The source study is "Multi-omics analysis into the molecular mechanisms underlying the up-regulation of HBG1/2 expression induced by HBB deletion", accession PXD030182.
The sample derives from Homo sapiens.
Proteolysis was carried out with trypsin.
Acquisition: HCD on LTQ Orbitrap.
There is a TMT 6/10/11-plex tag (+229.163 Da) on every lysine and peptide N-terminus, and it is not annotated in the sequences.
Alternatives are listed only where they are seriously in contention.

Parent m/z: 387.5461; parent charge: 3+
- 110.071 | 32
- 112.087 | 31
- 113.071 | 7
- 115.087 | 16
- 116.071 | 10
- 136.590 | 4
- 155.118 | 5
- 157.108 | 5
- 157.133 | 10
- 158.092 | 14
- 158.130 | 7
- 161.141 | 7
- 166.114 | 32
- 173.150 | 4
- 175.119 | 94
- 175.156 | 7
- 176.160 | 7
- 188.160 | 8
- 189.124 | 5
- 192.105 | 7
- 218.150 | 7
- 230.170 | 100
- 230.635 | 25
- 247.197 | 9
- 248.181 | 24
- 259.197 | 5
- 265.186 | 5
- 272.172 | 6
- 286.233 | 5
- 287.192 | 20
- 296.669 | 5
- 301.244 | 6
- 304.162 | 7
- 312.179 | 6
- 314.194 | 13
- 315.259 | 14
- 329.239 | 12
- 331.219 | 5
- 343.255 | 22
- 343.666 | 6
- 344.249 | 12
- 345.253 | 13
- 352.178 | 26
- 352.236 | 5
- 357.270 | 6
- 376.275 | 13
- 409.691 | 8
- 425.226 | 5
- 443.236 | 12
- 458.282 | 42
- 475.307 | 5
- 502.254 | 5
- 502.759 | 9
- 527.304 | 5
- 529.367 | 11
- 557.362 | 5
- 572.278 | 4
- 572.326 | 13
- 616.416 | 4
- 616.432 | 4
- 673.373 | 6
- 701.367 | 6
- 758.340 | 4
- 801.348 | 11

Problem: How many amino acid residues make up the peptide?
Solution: It has 7 residues.

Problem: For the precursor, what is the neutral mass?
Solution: 1159.616 Da, obtained as 3 × (m/z − 1.00728).

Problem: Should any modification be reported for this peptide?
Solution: Modifications to report: none.

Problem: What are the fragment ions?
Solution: imm. R-NH3 (112.087), y1-H2O (157.108), y1-NH3 (158.092), y2(2+) (166.114), y1 (175.119), tag ion (230.170), y3(2+) (230.635), y2-NH3 (314.194), a1 (315.259), y2 (331.219), b1 (343.255), y5-NH3(2+) (343.666), y5(2+) (352.178), y6(2+) (409.691), y3-NH3 (443.236), b2 (458.282), y4-NH3 (572.278), b3 (572.326), a4 (673.373), b4 (701.367), y6-NH3 (801.348)

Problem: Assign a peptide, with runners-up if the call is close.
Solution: IDNEERR
Confidence in the match: high, 99%
Other possibilities: nothing close